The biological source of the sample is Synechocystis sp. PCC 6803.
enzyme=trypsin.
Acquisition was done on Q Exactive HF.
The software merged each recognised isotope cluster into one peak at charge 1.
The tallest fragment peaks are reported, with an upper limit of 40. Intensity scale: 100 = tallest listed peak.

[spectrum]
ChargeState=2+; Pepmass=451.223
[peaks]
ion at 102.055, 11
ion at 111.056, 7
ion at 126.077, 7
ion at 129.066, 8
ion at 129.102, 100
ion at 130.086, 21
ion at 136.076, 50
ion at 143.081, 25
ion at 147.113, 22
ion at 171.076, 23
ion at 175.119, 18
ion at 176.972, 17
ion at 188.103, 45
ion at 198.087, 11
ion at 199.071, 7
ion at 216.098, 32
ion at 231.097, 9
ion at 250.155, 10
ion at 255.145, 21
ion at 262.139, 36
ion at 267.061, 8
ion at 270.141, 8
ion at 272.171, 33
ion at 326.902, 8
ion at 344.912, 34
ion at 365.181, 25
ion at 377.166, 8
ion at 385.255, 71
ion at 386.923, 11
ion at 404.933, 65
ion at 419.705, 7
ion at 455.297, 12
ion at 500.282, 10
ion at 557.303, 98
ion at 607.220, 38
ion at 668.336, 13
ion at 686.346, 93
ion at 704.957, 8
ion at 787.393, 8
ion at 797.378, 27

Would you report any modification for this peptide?
Negative.

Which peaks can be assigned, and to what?
175.119	y(1) +R
272.171	y(2) +P
385.255	y(3) +L
500.282	y(4) +D
557.303	y(5) +G
686.346	y(6) +E
787.393	y(7) +T
216.098	b(2) +NT
255.145	y(2)-NH3
668.336	y(6)-H2O
198.087	b(2)-H2O
199.071	b(2)-NH3
188.103	a(2)
231.097	TE internal
102.055	imm(E)

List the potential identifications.
NTEGDLPR (0.99)

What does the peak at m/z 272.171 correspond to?
m/z 272.171 = y(2); the last 2 residues (PR), charge 1+.

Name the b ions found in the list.
b2.